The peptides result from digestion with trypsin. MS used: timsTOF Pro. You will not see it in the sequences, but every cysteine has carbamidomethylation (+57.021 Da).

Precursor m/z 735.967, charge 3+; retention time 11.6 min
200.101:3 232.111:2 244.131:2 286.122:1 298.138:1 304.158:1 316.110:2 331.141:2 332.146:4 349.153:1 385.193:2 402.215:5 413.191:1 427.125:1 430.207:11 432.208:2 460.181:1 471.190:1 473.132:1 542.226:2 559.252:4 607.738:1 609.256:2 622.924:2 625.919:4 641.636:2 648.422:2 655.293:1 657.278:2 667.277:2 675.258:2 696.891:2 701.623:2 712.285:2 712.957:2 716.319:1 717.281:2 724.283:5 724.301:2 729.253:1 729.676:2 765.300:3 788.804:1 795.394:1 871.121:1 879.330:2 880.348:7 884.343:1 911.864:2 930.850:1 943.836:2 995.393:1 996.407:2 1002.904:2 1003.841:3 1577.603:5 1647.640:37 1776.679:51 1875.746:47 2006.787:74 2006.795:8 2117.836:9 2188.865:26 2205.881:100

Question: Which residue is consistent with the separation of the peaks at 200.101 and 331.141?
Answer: The residue mass of methionine (M) is 131.040, which matches the gap of 131.040.

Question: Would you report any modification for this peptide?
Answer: None.

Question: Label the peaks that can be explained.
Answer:
mz,ion
765.300,y(6)
609.256,y(10) 2+
724.283,y(12) 2+
788.804,y(13) 2+
1647.640,y(14)
1776.679,y(15)
1875.746,y(16)
625.919,y(16) 3+
2006.795,y(17)
200.101,b(2)
331.141,b(3)
430.207,b(4)
559.252,b(5)
244.131,y(2)-H2O
995.393,y(17)-NH3 2+
2117.836,y(18)-NH3
542.226,b(5)-NH3
712.285,b(13)-H2O 2+
402.215,a(4)
2205.881,parent
316.110,int. AED

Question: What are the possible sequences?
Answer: AQMVEAEDDSHLDEMNEDK (almost certain)